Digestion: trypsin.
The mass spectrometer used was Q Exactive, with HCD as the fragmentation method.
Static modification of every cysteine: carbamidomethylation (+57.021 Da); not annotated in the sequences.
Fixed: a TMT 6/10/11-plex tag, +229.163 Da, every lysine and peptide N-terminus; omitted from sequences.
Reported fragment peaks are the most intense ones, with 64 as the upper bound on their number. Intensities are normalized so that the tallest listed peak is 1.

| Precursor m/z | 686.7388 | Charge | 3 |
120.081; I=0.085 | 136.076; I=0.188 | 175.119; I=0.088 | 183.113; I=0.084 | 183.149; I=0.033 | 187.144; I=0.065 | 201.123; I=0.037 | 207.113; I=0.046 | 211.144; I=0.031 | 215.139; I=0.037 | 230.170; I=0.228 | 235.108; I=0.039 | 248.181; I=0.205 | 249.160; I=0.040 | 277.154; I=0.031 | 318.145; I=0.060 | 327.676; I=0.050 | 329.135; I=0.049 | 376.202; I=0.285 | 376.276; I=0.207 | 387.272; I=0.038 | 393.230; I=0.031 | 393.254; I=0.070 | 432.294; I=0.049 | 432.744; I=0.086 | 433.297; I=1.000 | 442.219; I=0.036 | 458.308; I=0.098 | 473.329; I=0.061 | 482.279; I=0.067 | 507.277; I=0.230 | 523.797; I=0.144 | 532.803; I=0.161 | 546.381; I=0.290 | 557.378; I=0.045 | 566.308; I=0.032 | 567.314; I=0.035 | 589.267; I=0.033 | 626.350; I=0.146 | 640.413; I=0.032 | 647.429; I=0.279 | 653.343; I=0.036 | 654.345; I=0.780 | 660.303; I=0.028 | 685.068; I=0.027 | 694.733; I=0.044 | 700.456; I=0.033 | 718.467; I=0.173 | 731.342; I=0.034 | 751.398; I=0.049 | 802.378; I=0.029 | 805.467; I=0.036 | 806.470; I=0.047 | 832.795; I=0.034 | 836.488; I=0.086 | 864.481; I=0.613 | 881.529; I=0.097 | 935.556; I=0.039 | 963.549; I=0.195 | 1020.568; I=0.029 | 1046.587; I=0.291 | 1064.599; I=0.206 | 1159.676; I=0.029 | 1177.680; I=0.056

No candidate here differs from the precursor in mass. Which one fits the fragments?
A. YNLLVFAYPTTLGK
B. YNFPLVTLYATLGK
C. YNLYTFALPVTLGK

Candidate B: YNFPLVTLYATLGK.

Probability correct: 0.99
Marked peaks: 376.28 [y1 +K] | 433.30 [y2 +G] | 546.38 [y3 +L] | 647.43 [y4 +T] | 718.47 [y5 +A] | 881.53 [y6 +Y] | 393.23 [b1 +Y] | 507.28 [b2 +N] | 654.35 [b3 +F] | 751.40 [b4 +P] | 864.48 [b5 +L] | 963.55 [b6 +V] | 1064.60 [b7 +T] | 1177.68 [b8 +L] | 700.46 [y5-18] | 1046.59 [b7-18] | 1159.68 [b8-18] | 626.35 [a3] | 836.49 [a5] | 935.56 [a6] | 183.11 [VT-18 internal] | 183.15 [PL-28 internal] | 187.14 [TL-28 internal] | 201.12 [VT internal] | 207.11 [YA-28 internal] | 211.14 [PL internal] | 215.14 [TL internal] | 235.11 [YA internal] | 249.16 [LY-28 internal] | 277.15 [LY internal] | 120.08 [immonium F] | 136.08 [immonium Y] | 230.17 [tag ion]